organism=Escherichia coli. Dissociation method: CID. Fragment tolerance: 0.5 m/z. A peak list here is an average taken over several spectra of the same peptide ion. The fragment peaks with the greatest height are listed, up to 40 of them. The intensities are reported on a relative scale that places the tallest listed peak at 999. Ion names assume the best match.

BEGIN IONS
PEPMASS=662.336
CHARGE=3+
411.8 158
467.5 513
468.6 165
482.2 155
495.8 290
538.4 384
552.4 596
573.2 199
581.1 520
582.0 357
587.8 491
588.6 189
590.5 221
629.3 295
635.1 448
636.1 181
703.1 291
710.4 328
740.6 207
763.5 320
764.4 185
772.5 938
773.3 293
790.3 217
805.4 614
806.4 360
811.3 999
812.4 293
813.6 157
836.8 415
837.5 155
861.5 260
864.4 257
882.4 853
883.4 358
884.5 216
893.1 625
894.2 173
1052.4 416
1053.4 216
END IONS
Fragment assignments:
482.2,y3 +M(ox)C(cam)R
581.1,y4 +V
710.4,y5 +E
811.3,y6 +T
882.4,y7 +A
1052.4,y9 +GL
772.5,y13^2
836.8,y14^2 +K
893.1,y15^2 +L
805.4,b7
467.5,b8^2 +Q
495.8,b9^2 +G
552.4,b10^2 +L
587.8,b11^2 +A
703.1,b13^2 +TE
864.4,y7-18
629.3,b12-18^2
806.4,b7 13C
812.4,y6 13C
883.4,y7 13C
1053.4,y9 13C
Leading candidate: SLLKPEHQGLATEVM(ox)C(cam)R
Certainty: 0.99
Lower-ranked matches: n/a
Modified residues: oxidation on M15 and carbamidomethylation on C16
Chemical formula: C83H141N25O27S2
Calculated mass: 1983.9870 Da
Bonds covered: 11 of 16
Protein match: Selenide, water dikinase (selD, P16456)
Location: 192-208
Taxon: Escherichia coli
Order not fixed by the main ion series: S1-L2, P5-H7, M15-R17